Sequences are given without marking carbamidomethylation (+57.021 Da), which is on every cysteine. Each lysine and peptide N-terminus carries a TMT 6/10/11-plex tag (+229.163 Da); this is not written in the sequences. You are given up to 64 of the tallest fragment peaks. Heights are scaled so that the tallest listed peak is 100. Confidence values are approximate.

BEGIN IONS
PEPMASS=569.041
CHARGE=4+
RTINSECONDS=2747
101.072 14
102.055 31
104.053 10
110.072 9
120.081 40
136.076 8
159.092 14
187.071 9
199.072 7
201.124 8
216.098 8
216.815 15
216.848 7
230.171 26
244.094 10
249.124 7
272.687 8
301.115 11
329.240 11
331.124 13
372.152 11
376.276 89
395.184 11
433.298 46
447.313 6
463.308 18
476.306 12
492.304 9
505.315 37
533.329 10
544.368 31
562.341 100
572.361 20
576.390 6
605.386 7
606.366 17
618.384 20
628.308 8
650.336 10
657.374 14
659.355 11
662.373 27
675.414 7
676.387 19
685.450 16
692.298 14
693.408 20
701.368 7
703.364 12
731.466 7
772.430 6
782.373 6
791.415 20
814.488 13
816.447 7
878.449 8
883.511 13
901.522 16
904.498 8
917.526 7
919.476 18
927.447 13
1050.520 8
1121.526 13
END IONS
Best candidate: VFGEESNEFTNDLGEK
Reliability: 0.99
Monoisotopic mass: 2272.1265 Da; Explained intensity: 44%; Bonds covered: 12 of 15; Order not shown by the fragments: N7-E8, F9-T10, N11-D12
Peak identities: 376.276: y1+ +K | 505.315: y2+ +E | 562.341: y3+ +G | 675.414: y4+ +L | 904.498: y6+ +ND | 329.240: b1+ +V | 476.306: b2+ +F | 533.329: b3+ +G | 662.373: b4+ +E | 791.415: b5+ +E | 878.449: b6+ +S | 1121.526: b8+ +NE | 772.430: y5-H2O+ | 331.124: int. ESN | 102.055: immonium E | 120.081: immonium F | 230.171: tag ion

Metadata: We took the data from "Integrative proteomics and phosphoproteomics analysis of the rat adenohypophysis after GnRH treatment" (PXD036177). organism=Rattus norvegicus. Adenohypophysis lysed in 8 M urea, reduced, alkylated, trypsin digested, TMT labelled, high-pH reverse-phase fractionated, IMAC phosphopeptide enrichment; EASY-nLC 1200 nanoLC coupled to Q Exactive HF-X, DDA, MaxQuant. Sample details: material: adenohypophysis; multiplexed conditions: negative control and GnRH (gonadorelin) treated. Enzyme used for proteolysis: trypsin. Frag. method: HCD.